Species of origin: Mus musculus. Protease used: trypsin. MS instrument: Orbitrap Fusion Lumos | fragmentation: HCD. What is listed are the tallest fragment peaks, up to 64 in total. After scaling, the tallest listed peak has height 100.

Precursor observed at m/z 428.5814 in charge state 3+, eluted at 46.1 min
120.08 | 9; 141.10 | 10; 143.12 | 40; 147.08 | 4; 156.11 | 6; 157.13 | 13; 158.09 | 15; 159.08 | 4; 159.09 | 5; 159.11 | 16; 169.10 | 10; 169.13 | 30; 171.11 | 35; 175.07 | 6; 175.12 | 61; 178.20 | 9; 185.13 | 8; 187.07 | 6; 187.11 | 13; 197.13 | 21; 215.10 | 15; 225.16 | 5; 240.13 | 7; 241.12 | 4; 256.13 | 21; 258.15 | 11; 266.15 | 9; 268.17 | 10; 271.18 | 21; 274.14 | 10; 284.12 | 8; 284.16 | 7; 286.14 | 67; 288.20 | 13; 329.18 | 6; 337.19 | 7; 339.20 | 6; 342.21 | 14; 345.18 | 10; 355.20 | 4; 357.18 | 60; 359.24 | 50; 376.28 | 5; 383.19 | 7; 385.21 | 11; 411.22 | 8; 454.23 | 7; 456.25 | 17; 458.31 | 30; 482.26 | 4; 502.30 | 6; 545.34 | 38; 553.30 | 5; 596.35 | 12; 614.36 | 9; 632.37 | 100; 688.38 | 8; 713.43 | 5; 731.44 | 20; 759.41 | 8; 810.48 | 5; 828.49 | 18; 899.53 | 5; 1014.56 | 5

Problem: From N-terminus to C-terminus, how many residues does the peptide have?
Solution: The peptide is 13 residues long.

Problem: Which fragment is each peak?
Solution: 632.37 -> y(6) | 286.14 -> int(AVD) | 175.12 -> y(1) | 357.18 -> int(AVDA) | 359.24 -> y(3) | 143.12 -> a(2) | 545.34 -> y(5) | 171.11 -> b(2) | 169.13 -> int(PV-CO) | 458.31 -> y(4) | 271.18 -> y(2)-NH3 | 256.13 -> int(VSS-H2O) | 197.13 -> int(PV) | 731.44 -> y(7) | 828.49 -> y(8) | 456.25 -> b(5) | 159.11 -> int(VS-CO) | 158.09 -> y(1)-NH3 | 215.10 -> int(VD) | 342.21 -> y(3)-NH3 | 288.20 -> y(2) | 187.11 -> int(VS) | 157.13 -> int(AL-CO) | 258.15 -> int(SVA) | 385.21 -> b(4) | 169.10 -> int(AP) | 274.14 -> int(VSS) | 268.17 -> int(APV) | 345.18 -> int(SSVA) | 141.10 -> int(AP-CO) | 614.36 -> y(6)-H2O | 266.15 -> int(PVS-H2O) | 284.12 -> int(DAP) | 185.13 -> int(AL) | 383.19 -> int(VDAP) | 284.16 -> int(PVS) | 240.13 -> int(SVA-H2O) | 187.07 -> int(DA) | 175.07 -> int(SS) | 1014.56 -> y(10) | 553.30 -> b(6) | 713.43 -> y(7)-H2O | 810.48 -> y(8)-H2O | 899.53 -> y(9) | 147.08 -> int(SS-CO) | 159.08 -> int(DA-CO) | 355.20 -> int(APVS)

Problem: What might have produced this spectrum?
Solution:
  VAVDAPVSSVALR	99%

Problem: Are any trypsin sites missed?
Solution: There are none.

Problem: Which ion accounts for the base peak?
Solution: That peak, m/z 632.37, is y(6): the last 6 residues (SSVALR), charge 1+.

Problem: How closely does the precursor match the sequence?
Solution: Using the theoretical m/z of 428.5821, one obtains an error of -1.7 ppm.